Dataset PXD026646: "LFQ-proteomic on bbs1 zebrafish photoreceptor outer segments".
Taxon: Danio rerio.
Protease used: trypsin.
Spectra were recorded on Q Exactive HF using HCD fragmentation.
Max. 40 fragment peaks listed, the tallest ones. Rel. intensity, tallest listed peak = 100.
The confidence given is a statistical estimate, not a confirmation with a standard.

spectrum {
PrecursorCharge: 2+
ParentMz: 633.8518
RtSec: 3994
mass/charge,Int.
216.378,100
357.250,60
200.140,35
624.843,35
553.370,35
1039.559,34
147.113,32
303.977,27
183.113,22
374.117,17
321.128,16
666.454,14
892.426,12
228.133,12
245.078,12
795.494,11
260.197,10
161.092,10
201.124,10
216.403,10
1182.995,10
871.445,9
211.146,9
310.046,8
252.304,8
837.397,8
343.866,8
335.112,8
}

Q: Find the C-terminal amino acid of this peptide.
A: Lysine, symbol K.

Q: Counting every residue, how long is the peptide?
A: 11 residues.

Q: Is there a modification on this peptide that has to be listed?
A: Modifications to report: none.

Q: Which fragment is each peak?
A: y1+ at 147.113, a2+ at 200.140, IP internal at 211.146, b2+ at 228.133, DE internal at 245.078, y2+ at 260.197, y3+ at 357.250, DEE internal at 374.117, y5+ at 553.370, precursor-H2O++ at 624.843, y6+ at 666.454, y7+ at 795.494, y9+ at 1039.559

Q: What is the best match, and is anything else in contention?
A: QVDEEIPVPLK (high)

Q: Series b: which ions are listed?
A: b2.

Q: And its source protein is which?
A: Uncharacterized protein isoform X1 (LOC100333907, A0AC58JFY7), residues 399 to 409.